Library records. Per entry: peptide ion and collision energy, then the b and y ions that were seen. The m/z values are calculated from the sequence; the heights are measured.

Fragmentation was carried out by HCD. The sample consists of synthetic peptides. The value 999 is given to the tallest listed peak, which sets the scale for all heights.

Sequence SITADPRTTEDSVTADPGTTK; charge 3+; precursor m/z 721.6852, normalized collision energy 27
147.1128 30 y1
201.1234 27 b2
248.1605 29 y2
252.1448 15 y5²⁺
349.2082 20 y3
395.7007 48 y8²⁺
406.2296 20 y4
488.2351 46 b5
503.2824 999 y5
536.7671 28 b10²⁺
585.2878 24 b6
618.3093 155 y6
637.7966 56 b12²⁺
687.3308 28 b13²⁺
689.3464 230 y7
737.8546 49 b14²⁺
790.3941 697 y8
838.4103 510 y16²⁺
889.4625 55 y9
976.4946 57 y10
1038.5082 40 y20²⁺
1072.5270 43 b10
1091.5215 49 y11
1187.5538 35 b11
1274.5859 144 b12
1373.6543 55 b13

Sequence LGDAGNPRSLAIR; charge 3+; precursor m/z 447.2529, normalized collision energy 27
171.1128 47 b2
175.1190 20 y1
286.1397 29 b3
357.1768 3 b4
359.2401 2 y3
406.7587 20 y7²⁺
463.7802 7 y8²⁺
472.3242 1 y4
492.2909 90 y9²⁺
527.8094 297 y10²⁺
559.3562 5 y5
585.3229 389 y11²⁺
613.8336 999 y12²⁺
1052.5483 7 b11

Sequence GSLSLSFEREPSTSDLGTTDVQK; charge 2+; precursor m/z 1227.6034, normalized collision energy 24
258.1448 234 b3
275.1714 437 y2
374.2398 741 y3
489.2667 236 y4
590.3144 242 y5
748.3835 321 y7
817.4050 154 y15²⁺
861.4677 999 y8
881.9263 131 y16²⁺
977.5051 180 b9
983.4736 114 b19²⁺
1055.5186 162 y19²⁺
1063.5266 130 y10
1106.5476 574 b10
1154.5507 313 b22²⁺
1155.5767 297 y21²⁺
1164.5742 192 y11
1348.6591 338 y13
1478.7122 193 b14
1593.7391 624 b15
1633.8027 122 y15
1706.8231 122 b16

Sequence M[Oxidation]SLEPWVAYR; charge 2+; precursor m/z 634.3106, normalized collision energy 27
175.1190 34 y1
235.0747 282 b2
338.1823 38 y2
347.6872 3 y5²⁺
348.1588 320 b3
396.2136 133 y6²⁺
409.2194 135 y3
460.7349 6 y7²⁺
477.2014 193 b4
508.2878 55 y4
574.2542 4 b5
694.3671 43 y5
760.3334 6 b6
791.4199 999 y6
859.4019 13 b7
920.4625 284 y7
930.4390 6 b8
1033.5465 132 y8
1093.5023 2 b9
1120.5786 49 y9

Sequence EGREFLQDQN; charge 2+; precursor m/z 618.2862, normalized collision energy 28
133.0608 515 y1
187.0713 8 b2
261.1194 207 y2
310.1454 7 b5²⁺
343.1725 87 b3
366.6874 48 b6²⁺
376.1463 165 y3
430.7167 131 b7²⁺
472.2150 98 b4
488.2302 207 b8²⁺
504.2049 83 y4
552.2595 51 b9²⁺
617.2889 37 y5
619.2834 353 b5
732.3675 875 b6
764.3574 6 y6
860.4261 999 b7
975.4531 623 b8
1103.5116 204 b9

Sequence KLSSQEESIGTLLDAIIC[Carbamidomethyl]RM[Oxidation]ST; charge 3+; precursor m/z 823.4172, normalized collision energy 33
120.0655 216 y1
207.0975 127 y2
392.1780 278 y6²⁺
510.2341 308 y4
544.3090 134 b5
580.7933 253 b11²⁺
670.2647 999 y5
673.3515 196 b6
783.3488 756 y6
889.4261 464 b8
896.4329 373 y7
967.4700 330 y8
1002.5102 367 b9
1059.5317 281 b10
1082.4969 386 y9
1131.5770 212 b20²⁺
1160.5793 390 b11
1195.5809 279 y10
1273.6635 250 b12

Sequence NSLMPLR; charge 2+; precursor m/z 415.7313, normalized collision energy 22
175.1190 43 y1
202.0822 361 b2
258.6518 46 y4²⁺
288.2030 10 y2
315.1663 385 b3
358.7098 34 y6²⁺
385.2558 924 y3
446.2068 40 b4
516.2963 999 y4
629.3803 771 y5
716.4124 144 y6

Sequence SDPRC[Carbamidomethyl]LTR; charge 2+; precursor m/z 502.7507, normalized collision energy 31
175.1190 14 y1
203.0663 2 b2
276.1666 1 y2
353.1949 2 y5²⁺
389.2507 1 y3
401.7213 999 y6²⁺
456.2201 1 b4
459.2347 1 y7²⁺
549.2814 9 y4
729.3348 1 b6
830.3825 1 b7

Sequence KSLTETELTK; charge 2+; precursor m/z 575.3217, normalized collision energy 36
147.1128 451 y1
216.1343 153 b2
248.1605 593 y2
329.2183 56 b3
361.2445 331 y3
430.2660 21 b4
490.2871 166 y4
502.2690 20 b9²⁺
559.3086 74 b5
591.3348 311 y5
660.3563 69 b6
720.3774 232 y6
789.3989 290 b7
821.4251 619 y7
902.4829 161 b8
934.5092 532 y8
1003.5306 266 b9
1021.5412 999 y9

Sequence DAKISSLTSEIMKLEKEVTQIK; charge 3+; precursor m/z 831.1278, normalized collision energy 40
147.1128 584 y1
187.0713 228 b2
258.1448 86 b5²⁺
260.1969 515 y2
315.1663 513 b3
388.2554 205 y3
428.2504 999 b4
489.3031 542 y4
515.2824 181 b5
544.3215 59 y9²⁺
588.3715 276 y5
602.3144 123 b6
608.3690 157 y10²⁺
673.8892 80 y11²⁺
715.3985 114 b7
717.4141 243 y6
730.4313 62 y12²⁺
759.4158 52 b14²⁺
838.4686 135 y14²⁺
845.5091 360 y7
888.9924 130 y15²⁺
903.4782 48 b9
945.5344 122 y16²⁺
974.5517 330 y8
989.0505 87 y17²⁺
1032.5665 351 y18²⁺
1087.6357 464 y9
1089.1085 106 y19²⁺
1145.6049 73 b11
1215.7307 199 y10
1346.7712 139 y11
1459.8552 50 y12

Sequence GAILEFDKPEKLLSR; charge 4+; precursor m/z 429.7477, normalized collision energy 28
129.0659 172 b2
175.1190 33 y1
242.1499 70 b3
244.6632 22 y4²⁺
262.1510 53 y2
281.5080 5 y7³⁺
308.7107 19 y5²⁺
324.2063 6 y8³⁺
362.5486 7 y9³⁺
375.2350 130 y3
411.5714 48 y10³⁺
421.7584 88 y7²⁺
454.5856 55 y11³⁺
485.8058 243 y8²⁺
488.3191 115 y4
492.2803 350 y12³⁺
529.9750 68 y13³⁺
543.3193 123 y9²⁺
616.4141 39 y5
616.8535 866 y10²⁺
631.3450 5 b6
681.3748 999 y11²⁺
737.9169 357 y12²⁺
745.4567 203 y6
842.5094 285 y7
970.6044 16 y8
1085.6313 13 y9
1232.6997 9 y10

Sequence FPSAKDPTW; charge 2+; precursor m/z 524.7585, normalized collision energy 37
205.0972 821 y1
245.1284 314 b2
306.1448 366 y2
332.1605 93 b3
403.1976 999 y3
451.2243 504 y8²⁺
518.2245 326 y4
531.2925 76 b5
646.3195 422 y5
717.3566 298 y6
804.3887 872 y7
844.4199 87 b8
901.4414 153 y8

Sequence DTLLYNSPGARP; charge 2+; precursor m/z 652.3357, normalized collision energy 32
116.0706 45 y1
217.0819 271 b2
272.1717 55 y2
292.6612 3 y6²⁺
330.1660 543 b3
343.2088 14 y3
400.2303 43 y4
431.2143 13 y8²⁺
443.2500 196 b4
487.7563 12 y9²⁺
497.2831 400 y5
544.2984 8 y10²⁺
584.3151 308 y6
594.8222 7 y11²⁺
606.3134 22 b5
698.3580 632 y7
720.3563 5 b6
807.3883 11 b7
861.4213 999 y8
974.5054 323 y9
1087.5895 42 y10
1188.6007 8 b11